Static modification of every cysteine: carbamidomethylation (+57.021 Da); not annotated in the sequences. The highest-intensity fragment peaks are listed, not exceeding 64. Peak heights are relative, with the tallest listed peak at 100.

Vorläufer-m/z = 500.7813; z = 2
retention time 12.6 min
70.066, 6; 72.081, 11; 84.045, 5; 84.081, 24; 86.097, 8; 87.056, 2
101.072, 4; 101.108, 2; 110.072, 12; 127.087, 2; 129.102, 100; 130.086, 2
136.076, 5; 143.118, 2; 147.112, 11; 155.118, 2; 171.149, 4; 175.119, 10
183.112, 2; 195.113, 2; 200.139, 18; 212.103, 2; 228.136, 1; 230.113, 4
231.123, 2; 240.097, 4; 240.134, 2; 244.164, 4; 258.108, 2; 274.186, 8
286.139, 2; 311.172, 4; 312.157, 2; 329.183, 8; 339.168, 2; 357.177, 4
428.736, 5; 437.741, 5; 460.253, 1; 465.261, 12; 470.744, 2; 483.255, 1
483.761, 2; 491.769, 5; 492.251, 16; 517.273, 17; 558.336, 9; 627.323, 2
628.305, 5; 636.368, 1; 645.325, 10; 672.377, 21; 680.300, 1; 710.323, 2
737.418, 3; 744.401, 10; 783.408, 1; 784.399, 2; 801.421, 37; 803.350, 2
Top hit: AKENGLNVR, probability 0.99
Precursor error: +1.9 ppm
Share of listed intensity explained: 40%
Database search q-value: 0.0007
Order not fixed by the main ion series: G5-N7
Annotation: V immonium = 72.08, E-H2O immonium = 84.05, K-NH3 immonium = 84.08, L/I immonium = 86.10, N immonium = 87.06, K immonium = 101.11, y1 = 175.12, b2-NH3 = 183.11, b2 = 200.14, y2 = 274.19, b3-H2O = 311.17, b3-NH3 = 312.16, b3 = 329.18, y8²⁺ = 465.26, y5 = 558.34, y6 = 672.38, y7-H2O = 783.41, y7-NH3 = 784.40, y7 = 801.42

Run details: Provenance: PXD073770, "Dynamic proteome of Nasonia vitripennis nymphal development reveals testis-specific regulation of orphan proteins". Species: Nasonia vitripennis. The protease used was trypsin. Instrument of acquisition: Q Exactive HF.